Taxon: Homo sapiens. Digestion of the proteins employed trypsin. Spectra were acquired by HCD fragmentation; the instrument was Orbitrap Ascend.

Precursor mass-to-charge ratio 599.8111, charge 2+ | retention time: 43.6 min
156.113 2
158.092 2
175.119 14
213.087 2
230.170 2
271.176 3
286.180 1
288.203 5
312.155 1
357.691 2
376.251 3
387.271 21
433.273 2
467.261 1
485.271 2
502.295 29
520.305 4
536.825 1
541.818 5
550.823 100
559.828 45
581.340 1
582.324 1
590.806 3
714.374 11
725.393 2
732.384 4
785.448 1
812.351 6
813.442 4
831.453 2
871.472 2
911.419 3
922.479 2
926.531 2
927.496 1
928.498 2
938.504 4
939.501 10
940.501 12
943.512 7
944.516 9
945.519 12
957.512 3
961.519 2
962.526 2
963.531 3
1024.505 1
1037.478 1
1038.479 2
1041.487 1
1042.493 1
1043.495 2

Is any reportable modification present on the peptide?
Reportable modification: yes; a TMTpro tag on the N-terminus and phosphorylation on S3.

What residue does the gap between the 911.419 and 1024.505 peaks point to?
The difference is 113.086, which corresponds to leucine or isoleucine (L/I), residue mass 113.084.

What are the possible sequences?
1) (tmtpro)-AGS(ph)PDVLR [99%]

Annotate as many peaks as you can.
550.823 -> p-H3PO4(2+), 502.295 -> y4, 387.271 -> y3, 175.119 -> y1, 714.374 -> b5-H3PO4, 812.351 -> b5, 288.203 -> y2, 813.442 -> b6-H3PO4, 376.251 -> b1, 590.806 -> p-H2O(2+), 271.176 -> y2-NH3, 911.419 -> b6, 926.531 -> b7-H3PO4, 725.393 -> y7-H3PO4, 158.092 -> y1-NH3, 433.273 -> b2, 485.271 -> y4-NH3, 213.087 -> int. PD, 581.340 -> y5-H2O, 582.324 -> y5-NH3, 312.155 -> int. PDV, 1024.505 -> b7

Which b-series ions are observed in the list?
b1, b2, b5, b6 and b7.

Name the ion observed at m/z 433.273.
m/z 433.273 is assigned as b2, that is, the first 2 residues (AG), charge 1+.